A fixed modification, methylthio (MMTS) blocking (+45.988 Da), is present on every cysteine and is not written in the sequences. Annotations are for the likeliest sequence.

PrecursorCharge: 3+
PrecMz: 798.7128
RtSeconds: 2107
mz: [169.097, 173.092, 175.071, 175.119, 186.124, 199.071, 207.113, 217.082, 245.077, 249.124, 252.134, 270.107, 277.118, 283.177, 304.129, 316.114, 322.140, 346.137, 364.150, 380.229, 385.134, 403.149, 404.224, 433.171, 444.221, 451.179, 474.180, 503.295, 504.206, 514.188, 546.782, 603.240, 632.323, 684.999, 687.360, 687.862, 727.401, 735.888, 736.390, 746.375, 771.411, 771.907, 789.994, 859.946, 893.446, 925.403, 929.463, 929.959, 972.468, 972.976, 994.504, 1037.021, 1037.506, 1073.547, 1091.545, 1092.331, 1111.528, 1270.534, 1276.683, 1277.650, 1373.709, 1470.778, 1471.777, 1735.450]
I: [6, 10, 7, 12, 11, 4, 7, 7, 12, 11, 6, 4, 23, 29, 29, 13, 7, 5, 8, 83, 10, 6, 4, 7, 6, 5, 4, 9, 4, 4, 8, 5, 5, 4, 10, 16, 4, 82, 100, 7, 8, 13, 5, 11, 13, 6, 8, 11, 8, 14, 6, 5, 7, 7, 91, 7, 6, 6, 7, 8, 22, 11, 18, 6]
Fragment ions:
175.119  y1 +R
404.224  y3 +TQ
503.295  y4 +V
746.375  y6 +NE
893.446  y7 +F
994.504  y8 +T
1091.545  y9 +P
1276.683  y11 +GK
1373.709  y12 +P
687.360  y12(2+)
1470.778  y13 +P
735.888  y13(2+)
771.411  y14(2+) +A
972.468  y18(2+)
175.071  b2 +SS
322.140  b3 +F
451.179  b4 +E
1073.547  y9-18
304.129  b3-18
433.171  b4-18
252.134  int. PPG
283.177  int. PGK
316.114  int. ADE
346.137  int. SFE-18
364.150  int. SFE
380.229  int. PPGK
687.862  y12(2+) M+1
736.390  y13(2+) M+1
771.907  y14(2+) M+1
972.976  y18(2+) M+1
1471.777  y13 M+1
Best hit: SSFESADEAPPGKPTFNEVTQR
Reliability: very strong
Alternative assignments: none
PTMs: none; Theoretical neutral mass: 2393.1135 Da; Mass error: +1.3 ppm; Explained intensity: 73%; Bonds covered: 14 of 21; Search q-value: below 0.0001; Source protein: Acyl carrier protein (LOC103507147, A0A3Q0INS1); Protein's organism: Diaphorina citri

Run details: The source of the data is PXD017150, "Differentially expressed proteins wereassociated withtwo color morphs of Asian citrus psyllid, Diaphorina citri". The sample comes from Diaphorina citri. Whole psyllids cryoground, TCA/acetone precipitation, urea/TEAB resuspension, DTT reduction, MMTS alkylation, trypsin digestion, MCX SPE cleanup; LC-MS/MS on a Q Exactive. Peptides were produced with trypsin as the protease. Source instrument: Q Exactive.